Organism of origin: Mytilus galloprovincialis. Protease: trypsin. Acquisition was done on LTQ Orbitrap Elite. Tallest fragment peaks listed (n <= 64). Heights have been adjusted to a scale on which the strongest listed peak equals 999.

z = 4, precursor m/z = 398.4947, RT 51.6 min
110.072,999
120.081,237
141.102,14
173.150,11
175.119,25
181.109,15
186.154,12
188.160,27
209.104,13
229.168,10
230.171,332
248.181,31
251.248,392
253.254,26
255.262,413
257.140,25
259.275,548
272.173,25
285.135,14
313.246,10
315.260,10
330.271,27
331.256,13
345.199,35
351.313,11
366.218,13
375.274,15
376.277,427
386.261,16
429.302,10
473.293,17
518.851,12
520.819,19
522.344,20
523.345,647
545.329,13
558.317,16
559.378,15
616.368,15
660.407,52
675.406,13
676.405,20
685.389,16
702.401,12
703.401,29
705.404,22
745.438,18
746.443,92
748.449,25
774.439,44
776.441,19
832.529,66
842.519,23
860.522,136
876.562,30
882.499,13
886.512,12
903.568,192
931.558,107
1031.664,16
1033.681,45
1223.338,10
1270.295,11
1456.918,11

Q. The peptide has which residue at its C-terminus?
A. K, that is, lysine.

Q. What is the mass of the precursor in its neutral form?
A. 1589.950 Da [(m/z − 1.00728) × 4].

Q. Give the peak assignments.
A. 376.277 [y_1] | 523.345 [y_2] | 660.407 [y_3] | 366.218 [y_4^2+] | 345.199 [b_1] | 860.522 [b_4] | 931.558 [b_5] | 842.519 [b_4-H2O] | 832.529 [a_4] | 903.568 [a_5] | 181.109 [AH-CO internal] | 209.104 [AH internal] | 257.140 [HF-CO internal] | 285.135 [HF internal] | 429.302 [K[+229.1629]A internal] | 110.072 [imm H] | 120.081 [imm F] | 230.171 [intact tag]

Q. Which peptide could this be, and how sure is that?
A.
  [+229.1629]-DK[+229.1629]ASAHFK[+229.1629] [99%]

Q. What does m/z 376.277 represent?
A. The ion observed at m/z 376.277 is y_1. It represents the last residue (K), charge 1+.

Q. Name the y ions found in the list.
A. y1, y2, y3 and y4.

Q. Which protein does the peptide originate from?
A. Glyceraldehyde-3-phosphate dehydrogenase (MGAL_10B004219, A0A8B6DZ81), residues 104 to 111 (other genes whose proteins hold it: 1).